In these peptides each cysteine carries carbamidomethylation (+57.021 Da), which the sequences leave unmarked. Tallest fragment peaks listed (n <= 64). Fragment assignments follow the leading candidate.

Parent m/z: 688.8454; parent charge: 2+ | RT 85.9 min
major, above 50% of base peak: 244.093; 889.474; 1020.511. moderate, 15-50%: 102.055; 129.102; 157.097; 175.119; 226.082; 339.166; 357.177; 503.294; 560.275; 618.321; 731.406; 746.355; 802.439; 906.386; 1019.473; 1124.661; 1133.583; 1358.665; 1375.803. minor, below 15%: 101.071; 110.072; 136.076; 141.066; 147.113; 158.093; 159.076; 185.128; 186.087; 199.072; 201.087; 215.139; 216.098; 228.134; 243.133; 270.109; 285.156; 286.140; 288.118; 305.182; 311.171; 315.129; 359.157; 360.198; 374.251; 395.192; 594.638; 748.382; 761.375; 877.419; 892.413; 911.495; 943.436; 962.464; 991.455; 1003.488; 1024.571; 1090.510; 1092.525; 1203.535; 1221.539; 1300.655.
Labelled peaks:
mz,ion
102.055,a1
129.102,y1-H2O
147.113,y1
185.128,int. AL
201.087,int. EA
216.098,a2
226.082,b2-H2O
228.134,int. NL
244.093,b2
339.166,b3-H2O
357.177,b3
374.251,y3
503.294,y4
618.321,y5
731.406,y6
802.439,y7
889.474,y8
1003.488,y9-NH3
1020.511,y9
ID: ENLMSALDEARK (99%)
Formula: C56H97N17O21S
Calculated monoisotopic mass: 1375.6766 Da
Error: -0.2 ppm
Explained intensity: 52%
Backbone bonds with an ion: 9 of 11
Observed mass: 1375.676 Da
Residues the ladder does not order: E1-N2, A10-R11
Probable co-eluting peptide: GTEALCWAEGQR [z=2] - b2 159.076, y1 175.119, b3 288.118, b4 359.157, y3 360.198, y5 560.275, y6 746.355, y7 906.386, y8 1019.473, y9 1090.510

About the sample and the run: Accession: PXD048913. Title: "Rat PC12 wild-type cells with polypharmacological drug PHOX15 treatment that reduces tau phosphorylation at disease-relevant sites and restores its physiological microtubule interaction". Source organism: Rattus norvegicus. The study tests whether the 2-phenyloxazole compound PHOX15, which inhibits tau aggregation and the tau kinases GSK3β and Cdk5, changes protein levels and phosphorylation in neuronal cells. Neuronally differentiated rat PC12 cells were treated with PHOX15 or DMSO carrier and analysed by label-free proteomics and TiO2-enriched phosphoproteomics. Digestion was done with trypsin. The mass spectrometer used for acquisition was Q Exactive.